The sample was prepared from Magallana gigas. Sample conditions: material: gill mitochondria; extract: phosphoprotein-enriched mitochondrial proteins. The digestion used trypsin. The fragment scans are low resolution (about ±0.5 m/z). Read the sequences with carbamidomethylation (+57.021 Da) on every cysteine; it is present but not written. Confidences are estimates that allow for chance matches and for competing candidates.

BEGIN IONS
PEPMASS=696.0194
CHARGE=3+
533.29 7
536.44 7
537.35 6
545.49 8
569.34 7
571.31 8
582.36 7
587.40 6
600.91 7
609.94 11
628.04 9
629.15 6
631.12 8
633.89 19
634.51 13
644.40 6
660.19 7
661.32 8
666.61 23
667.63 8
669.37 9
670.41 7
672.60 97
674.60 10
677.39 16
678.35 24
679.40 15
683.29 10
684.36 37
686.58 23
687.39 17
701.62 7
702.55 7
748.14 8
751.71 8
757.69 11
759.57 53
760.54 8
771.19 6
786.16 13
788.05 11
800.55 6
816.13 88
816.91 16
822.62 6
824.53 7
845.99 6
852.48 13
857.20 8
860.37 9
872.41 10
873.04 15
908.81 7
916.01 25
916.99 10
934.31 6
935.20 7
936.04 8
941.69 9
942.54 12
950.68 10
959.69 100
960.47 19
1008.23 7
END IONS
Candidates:
1. APSSLLDALEQHYQSLEGK | very strong
Monoisotopic mass: 2085.0378 Da; Residues whose order the peaks leave open: A8-L9, Q11-H12, S15-K19
Fragment ions:
y5 533.29
y6 +Q 661.32
y7 +Y 824.53
y9^2 +QH 545.49
y10^2 +E 609.94
y13^2 +DAL 759.57
y14^2 +L 816.13
y15^2 +L 872.41
y16^2 +S 916.01
y17^2 +S 959.69
y18^2 +P 1008.23
y18^3 672.60
b6 569.34
b7 +D 684.36